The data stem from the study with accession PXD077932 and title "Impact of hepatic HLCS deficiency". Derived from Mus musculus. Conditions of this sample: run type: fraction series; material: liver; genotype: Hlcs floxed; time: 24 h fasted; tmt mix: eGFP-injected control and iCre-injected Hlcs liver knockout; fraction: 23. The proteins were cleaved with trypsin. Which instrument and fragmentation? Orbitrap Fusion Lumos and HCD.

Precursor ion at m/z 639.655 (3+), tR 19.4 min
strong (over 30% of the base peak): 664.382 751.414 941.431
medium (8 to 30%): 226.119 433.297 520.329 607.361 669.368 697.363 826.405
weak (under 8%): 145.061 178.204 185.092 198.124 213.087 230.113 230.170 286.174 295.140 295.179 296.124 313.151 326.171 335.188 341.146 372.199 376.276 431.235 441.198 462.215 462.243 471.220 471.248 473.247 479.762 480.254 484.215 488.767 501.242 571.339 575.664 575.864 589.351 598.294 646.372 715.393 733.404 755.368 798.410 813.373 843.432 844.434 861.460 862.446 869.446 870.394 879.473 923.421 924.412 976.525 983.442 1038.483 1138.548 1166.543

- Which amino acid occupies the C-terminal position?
  The residue is lysine (K).

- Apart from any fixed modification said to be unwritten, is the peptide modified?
  Affirmative: a TMT 6/10/11-plex tag on K17.

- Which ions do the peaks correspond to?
  145.061: GS internal; 185.092: DP-CO internal; 198.124: PQ-CO internal; 213.087: DP internal; 226.119: PQ internal; 230.170: intact tag; 295.140: PQS-H2O internal; 295.179: y4-H2O++; 313.151: PQS internal; 326.171: EPV internal; 341.146: DPQ internal; 372.199: b4; 376.276: y1; 431.235: y7-H2O++; 433.297: y2; 441.198: PVED internal; 462.215: b9-H2O++; 471.220: b9++; 473.247: a5; 479.762: y8-H2O++; 480.254: y8-NH3++; 484.215: b5-NH3; 488.767: y8++; 501.242: b5; 520.329: y3; 589.351: y4-H2O; 598.294: b6; 607.361: y4; 646.372: y5-H2O; 664.382: y5; 669.368: a7; 697.363: b7; 733.404: y6-H2O; 751.414: y6; 798.410: a8; 826.405: b8; 861.460: y7-H2O; 862.446: y7-NH3; 879.473: y7; 923.421: b9-H2O; 924.412: b9-NH3; 941.431: b9; 976.525: y8; 1038.483: b10; 1138.548: a11; 1166.543: b11

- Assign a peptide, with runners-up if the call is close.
  AGSREPVEDPQSGSSGK(tmt)
Estimated probability: 0.99

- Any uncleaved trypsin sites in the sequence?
  1, after R4.

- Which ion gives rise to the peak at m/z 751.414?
  You are looking at y6 at m/z 751.414, which corresponds to the last 6 residues (SGSSGK), charge 1+.

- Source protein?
  Leucine-rich repeat flightless-interacting protein 1 (Lrrfip1, Q3UZ39), residues 612 to 628.

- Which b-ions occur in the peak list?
  b4, b5, b6, b7, b8, b9, b10 and b11.